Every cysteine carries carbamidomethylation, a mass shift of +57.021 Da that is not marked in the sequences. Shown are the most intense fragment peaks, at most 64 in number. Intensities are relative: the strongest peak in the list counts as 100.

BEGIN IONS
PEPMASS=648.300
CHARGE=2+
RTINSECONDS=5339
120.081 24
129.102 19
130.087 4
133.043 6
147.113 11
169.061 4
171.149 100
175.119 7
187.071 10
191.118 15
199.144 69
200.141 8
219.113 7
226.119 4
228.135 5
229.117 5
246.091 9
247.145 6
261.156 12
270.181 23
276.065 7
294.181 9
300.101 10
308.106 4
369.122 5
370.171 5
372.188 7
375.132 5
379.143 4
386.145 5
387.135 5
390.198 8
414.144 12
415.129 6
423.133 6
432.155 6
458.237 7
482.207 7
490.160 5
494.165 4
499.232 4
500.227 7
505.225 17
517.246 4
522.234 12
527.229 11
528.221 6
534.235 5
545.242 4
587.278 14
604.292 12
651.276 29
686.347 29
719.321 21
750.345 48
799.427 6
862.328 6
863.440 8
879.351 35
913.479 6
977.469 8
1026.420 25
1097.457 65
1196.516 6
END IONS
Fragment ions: 120.081: imm. F, 129.102: y1-H2O, 130.087: y1-NH3, 133.043: imm. C(cam), 147.113: y1, 171.149: a2, 191.118: internal AF-CO, 199.144: b2, 219.113: internal AF, 261.156: y2, 270.181: b3, 276.065: internal CD, 308.106: internal FC, 372.188: y3-H2O, 375.132: internal CDV, 379.143: internal AFC, 390.198: y3, 423.133: internal FCD, 490.160: internal CDVD, 505.225: y4, 604.292: y5, 719.321: y6, 862.328: y7-NH3, 879.351: y7, 1026.420: y8, 1097.457: y9, 1196.516: y10
Top hit: VVAFCDVDENK
Confidence: 99%
Mods: only the fixed ones; Molecular formula: C55H86N14O20S; From protein: Queuosine-tRNA galactosyltransferase (B3GNTL1, Q67FW5); Organism: Homo sapiens

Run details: Organism of origin: Homo sapiens. Conditions of this sample: strain: HEK293T; material: cells; method: Q Exactive, data-dependent MS/MS. The proteins underwent trypsin digestion. MS2 fragmentation method: HCD.